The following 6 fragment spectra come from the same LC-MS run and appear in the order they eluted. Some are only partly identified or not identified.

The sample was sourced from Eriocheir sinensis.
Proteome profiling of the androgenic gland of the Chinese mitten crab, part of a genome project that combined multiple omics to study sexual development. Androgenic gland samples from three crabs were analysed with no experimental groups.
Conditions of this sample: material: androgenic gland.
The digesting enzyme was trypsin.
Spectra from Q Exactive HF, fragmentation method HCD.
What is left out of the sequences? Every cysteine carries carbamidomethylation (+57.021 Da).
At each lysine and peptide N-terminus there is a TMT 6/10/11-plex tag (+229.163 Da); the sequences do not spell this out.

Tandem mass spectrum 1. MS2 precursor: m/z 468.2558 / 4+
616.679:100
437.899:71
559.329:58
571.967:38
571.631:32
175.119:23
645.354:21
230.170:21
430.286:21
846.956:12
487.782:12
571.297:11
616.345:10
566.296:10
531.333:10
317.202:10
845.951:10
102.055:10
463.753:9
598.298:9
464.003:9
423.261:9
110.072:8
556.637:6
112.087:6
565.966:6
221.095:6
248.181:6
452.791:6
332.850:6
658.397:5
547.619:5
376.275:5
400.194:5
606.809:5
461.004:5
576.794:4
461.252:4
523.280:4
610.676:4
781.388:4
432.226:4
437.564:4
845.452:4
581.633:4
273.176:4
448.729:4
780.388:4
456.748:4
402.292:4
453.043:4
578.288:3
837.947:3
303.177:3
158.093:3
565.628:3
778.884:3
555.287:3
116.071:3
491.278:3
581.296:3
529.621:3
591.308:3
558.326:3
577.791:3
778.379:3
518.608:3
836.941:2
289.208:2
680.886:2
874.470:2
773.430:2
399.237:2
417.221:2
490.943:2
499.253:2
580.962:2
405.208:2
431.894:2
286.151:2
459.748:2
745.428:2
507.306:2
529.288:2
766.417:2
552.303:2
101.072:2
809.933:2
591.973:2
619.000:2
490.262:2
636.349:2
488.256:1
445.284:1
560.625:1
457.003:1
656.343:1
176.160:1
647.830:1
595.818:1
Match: SLEVSEEKANQR, carrying a sodium ion in place of a proton (+21.982 Da) at an undetermined site, probability 90%
Peaks accounted for: y_1 +R (175.119), y_2 +Q (303.177), y_3 +N (417.221), y_4 +A (488.256), y_5^2+ +K (423.261), y_6^2+ +E (487.782), y_8^2+ +SE[+21.9819] (606.809), y_9^2+ +V (656.343), y_9^3+ (437.899), y_11^3+ +LE (518.608), b_1 +S (317.202), b_2 +L (430.286), b_3 +E (559.329), b_4 +V (658.397), b_5 +S (745.428), y_1-NH3 (158.093), y_2-NH3 (286.151), y_3-NH3 (400.194), y_8-NH3^2+ (598.298), y_9-NH3^2+ (647.830), a_1 (289.208), a_2 (402.292), a_3 (531.333), p-H2O^4+ (463.753), p-NH3^4+ (464.003), imm Q (101.072), imm E (102.055), imm R-NH3 (112.087), intact tag (230.170)

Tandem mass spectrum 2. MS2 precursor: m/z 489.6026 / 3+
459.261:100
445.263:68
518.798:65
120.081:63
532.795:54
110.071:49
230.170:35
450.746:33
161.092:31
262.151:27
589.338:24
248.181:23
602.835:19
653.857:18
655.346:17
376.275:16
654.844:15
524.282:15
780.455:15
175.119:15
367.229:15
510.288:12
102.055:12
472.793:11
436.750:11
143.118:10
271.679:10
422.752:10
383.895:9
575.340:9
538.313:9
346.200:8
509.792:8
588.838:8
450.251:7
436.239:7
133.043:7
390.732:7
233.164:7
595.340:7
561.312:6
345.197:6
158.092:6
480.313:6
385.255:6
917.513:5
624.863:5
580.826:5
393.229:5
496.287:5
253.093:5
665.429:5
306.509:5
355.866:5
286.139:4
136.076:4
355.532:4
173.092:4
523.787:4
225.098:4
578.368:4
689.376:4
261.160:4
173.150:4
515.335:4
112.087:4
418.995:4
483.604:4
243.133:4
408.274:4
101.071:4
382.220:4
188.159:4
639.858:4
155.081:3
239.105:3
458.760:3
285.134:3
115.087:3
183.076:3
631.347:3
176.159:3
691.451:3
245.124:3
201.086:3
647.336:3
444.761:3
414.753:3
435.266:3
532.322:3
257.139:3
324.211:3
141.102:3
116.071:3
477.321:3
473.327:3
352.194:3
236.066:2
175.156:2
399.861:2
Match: DLKEMESR as its M+1 isotope, probability 55%
Peaks accounted for: y_1 +R (175.119), y_2 +S (262.151), y_7^2+ (561.312), b_1 +D (345.197), b_3^2+ +LK (408.274), b_4^2+ +E (472.793), b_5^2+ +M (538.313), b_6^2+ +E (602.835), y_1-NH3 (158.092), y_2-NH3 (245.124), imm E (102.055), imm R-NH3 (112.087), intact tag (230.170)

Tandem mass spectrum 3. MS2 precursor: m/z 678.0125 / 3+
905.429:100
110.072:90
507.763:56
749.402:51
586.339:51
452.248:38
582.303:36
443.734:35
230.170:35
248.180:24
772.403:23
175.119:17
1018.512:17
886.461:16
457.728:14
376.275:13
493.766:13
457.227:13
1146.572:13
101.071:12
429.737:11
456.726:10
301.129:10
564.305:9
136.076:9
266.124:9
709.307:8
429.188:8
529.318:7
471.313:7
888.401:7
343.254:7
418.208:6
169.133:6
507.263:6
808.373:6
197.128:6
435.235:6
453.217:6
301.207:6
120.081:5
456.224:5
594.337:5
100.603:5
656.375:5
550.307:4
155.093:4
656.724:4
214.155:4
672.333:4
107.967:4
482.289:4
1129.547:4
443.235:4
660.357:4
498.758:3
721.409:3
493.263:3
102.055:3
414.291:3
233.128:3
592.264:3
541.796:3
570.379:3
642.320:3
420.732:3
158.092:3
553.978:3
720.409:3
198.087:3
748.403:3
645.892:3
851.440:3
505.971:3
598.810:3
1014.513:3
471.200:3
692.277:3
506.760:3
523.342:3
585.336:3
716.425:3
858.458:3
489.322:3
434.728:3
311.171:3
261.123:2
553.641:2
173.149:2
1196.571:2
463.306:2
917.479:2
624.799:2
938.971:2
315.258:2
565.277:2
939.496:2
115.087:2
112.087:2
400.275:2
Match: LGAN[+0.9840]YHQIPVNCPYR, probability 99%
Peaks accounted for: y_1 +R (175.119), y_3 +PY (435.235), y_5 +NC (709.307), y_6 +V (808.373), y_7 +P (905.429), y_7^2+ (453.217), y_8 +I (1018.512), y_9 +Q (1146.572), y_10^2+ +H (642.320), b_1 +L (343.254), b_2 +G (400.275), b_3 +A (471.313), b_4 +N[+0.9840] (586.339), b_5 +Y (749.402), b_6 +H (886.461), b_6^2+ (443.734), b_7 +Q (1014.513), b_7^2+ (507.763), b_8^2+ +I (564.305), y_1-NH3 (158.092), y_3-NH3 (418.208), y_5-NH3 (692.277), y_7-NH3 (888.401), y_9-NH3 (1129.547), y_9-NH3^2+ (565.277), b_6-H2O^2+ (434.728), b_7-H2O^2+ (498.758), a_1 (315.258), a_5 (721.409), p-NH3^3+ (672.333), internal-PV-CO (169.133), internal-PV (197.128), internal-PY-CO (233.128), internal-PY (261.123), internal-HQ (266.124), internal-YH (301.129), internal-PVN (311.171), internal-YHQ (429.188), internal-PVNC (471.200), imm Q (101.071), imm H (110.072), imm R-NH3 (112.087), imm Y (136.076), intact tag (230.170)

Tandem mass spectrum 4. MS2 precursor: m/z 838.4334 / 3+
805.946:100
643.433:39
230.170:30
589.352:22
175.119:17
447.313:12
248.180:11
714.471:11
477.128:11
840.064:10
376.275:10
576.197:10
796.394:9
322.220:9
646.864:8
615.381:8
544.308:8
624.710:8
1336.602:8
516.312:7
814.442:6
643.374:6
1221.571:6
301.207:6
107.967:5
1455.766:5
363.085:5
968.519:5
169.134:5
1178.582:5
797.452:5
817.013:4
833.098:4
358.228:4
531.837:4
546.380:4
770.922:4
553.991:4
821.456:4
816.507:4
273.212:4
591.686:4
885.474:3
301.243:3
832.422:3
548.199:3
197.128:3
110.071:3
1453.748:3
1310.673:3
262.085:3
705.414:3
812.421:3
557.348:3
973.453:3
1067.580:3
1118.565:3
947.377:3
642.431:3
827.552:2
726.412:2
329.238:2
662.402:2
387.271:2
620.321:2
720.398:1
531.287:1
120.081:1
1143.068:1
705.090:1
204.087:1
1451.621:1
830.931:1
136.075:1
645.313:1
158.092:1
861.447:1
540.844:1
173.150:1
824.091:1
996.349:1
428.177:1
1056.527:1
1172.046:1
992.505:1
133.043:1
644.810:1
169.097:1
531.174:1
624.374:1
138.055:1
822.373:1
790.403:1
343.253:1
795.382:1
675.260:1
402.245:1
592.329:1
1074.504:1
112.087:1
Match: TFNIKN[+0.9840]DFTPSEEEQVR, probability 99%
Peaks accounted for: y_1 +R (175.119), y_3 +QV (402.245), y_4 +E (531.287), y_8 (973.453), y_9 +T (1074.504), y_10 +F (1221.571), y_11 +D (1336.602), y_12 +N[+0.9840] (1451.621), b_3 +TFN (592.329), b_4 +I (705.414), b_5^2+ +K (531.837), b_6^2+ +N[+0.9840] (589.352), b_7^2+ +D (646.864), b_8^2+ +F (720.398), b_9^2+ +T (770.922), b_14^2+ (1056.527), y_1-NH3 (158.092), p-H2O^3+ (832.422), imm R-NH3 (112.087), imm F (120.081), intact tag (230.170)

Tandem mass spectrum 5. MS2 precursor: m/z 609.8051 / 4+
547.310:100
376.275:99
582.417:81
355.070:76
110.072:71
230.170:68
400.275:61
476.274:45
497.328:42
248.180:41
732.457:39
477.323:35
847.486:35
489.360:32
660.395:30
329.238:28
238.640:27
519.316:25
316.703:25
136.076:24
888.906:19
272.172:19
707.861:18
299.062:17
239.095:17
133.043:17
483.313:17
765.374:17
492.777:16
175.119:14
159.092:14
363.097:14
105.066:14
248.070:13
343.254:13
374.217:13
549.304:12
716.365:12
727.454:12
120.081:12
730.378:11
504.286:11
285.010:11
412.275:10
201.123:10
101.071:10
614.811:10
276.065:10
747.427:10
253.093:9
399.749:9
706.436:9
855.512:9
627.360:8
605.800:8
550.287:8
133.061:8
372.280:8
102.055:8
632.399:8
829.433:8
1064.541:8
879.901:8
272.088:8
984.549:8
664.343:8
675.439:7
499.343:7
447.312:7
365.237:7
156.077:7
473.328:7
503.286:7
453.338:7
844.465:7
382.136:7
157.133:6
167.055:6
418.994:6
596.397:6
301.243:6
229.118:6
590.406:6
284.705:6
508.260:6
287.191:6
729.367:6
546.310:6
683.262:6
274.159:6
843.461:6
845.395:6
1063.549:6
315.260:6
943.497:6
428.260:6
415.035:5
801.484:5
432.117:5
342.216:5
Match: VM[+15.9949]AISCDSVEDHN[+0.9840]GWIK, probability 99%
Peaks accounted for: y_1 +K (376.275), y_2 +I (489.360), y_3 +W (675.439), y_4 +G (732.457), y_5 +N[+0.9840] (847.486), y_6 +H (984.549), y_6^2+ (492.777), y_7^2+ +D (550.287), y_8^2+ +E (614.811), y_9^2+ +V (664.343), y_10^2+ +S (707.861), y_11^2+ +D (765.374), y_12^2+ +C (845.395), y_13^2+ +S (888.906), b_1 +V (329.238), b_2 +M[+15.9949] (476.274), b_3 +A (547.310), b_4 +I (660.395), b_5 +S (747.427), y_8-H2O^2+ (605.800), y_13-H2O^2+ (879.901), b_2-CH4SO (412.275), b_3-CH4SO (483.313), b_4-CH4SO (596.397), b_6-CH4SO (843.461), a_1 (301.243), a_3 (519.316), a_4 (632.399), internal-SCD (363.097), internal-EDH (382.136), imm E (102.055), imm H (110.072), imm C(cam) (133.043), imm W (159.092), intact tag (230.170)

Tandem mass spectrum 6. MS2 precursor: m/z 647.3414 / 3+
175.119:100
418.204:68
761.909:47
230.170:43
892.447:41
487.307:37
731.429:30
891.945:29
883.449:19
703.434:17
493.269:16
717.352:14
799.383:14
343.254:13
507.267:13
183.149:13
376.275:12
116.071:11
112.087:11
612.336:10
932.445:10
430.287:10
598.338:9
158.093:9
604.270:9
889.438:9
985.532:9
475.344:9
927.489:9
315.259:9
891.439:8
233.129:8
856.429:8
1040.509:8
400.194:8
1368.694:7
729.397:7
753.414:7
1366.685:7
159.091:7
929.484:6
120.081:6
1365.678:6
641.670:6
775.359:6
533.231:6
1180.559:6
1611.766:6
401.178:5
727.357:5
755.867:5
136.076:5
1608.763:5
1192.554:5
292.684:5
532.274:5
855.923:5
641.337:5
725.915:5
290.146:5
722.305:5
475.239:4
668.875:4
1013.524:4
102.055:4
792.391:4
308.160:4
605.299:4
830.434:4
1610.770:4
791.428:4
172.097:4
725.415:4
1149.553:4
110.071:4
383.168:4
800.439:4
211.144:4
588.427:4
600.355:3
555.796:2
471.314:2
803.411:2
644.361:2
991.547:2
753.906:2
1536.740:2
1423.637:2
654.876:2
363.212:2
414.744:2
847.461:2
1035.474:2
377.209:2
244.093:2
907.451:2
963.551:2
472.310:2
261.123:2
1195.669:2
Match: unknown